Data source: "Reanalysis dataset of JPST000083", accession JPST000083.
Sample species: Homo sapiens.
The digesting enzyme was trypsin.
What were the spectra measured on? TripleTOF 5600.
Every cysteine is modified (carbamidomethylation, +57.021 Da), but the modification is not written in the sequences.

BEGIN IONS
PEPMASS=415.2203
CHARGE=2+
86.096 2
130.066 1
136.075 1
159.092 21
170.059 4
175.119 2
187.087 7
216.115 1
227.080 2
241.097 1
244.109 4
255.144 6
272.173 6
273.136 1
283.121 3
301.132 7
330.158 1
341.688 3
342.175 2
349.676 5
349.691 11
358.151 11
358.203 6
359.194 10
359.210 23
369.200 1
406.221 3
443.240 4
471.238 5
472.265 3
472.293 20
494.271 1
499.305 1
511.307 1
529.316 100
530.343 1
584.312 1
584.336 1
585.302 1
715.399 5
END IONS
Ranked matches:
  GGWGISPR: near certain, 99%
PTMs: none
Chemical formula: C37H56N12O10
Calculated monoisotopic mass: 828.4242 Da
Error: +2.2 ppm
Backbone bonds with an ion: 6 of 7
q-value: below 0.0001
Peak annotations:
m/z 175.12: y1+ +R
m/z 272.17: y2+ +P
m/z 359.21: y3+ +S
m/z 472.29: y4+ +I
m/z 529.32: y5+ +G
m/z 715.40: y6+ +W
m/z 358.20: y6++
m/z 301.13: b3+ +GGW
m/z 358.15: b4+ +G
m/z 471.24: b5+ +I
m/z 255.14: y2-NH3+
m/z 342.18: y3-NH3+
m/z 511.31: y5-H2O+
m/z 349.69: y6-NH3++
m/z 283.12: b3-H2O+
m/z 273.14: a3+
m/z 330.16: a4+
m/z 406.22: precursor-H2O++
m/z 216.12: internal GW-CO
m/z 244.11: internal GW
m/z 86.10: immonium L/I
m/z 159.09: immonium W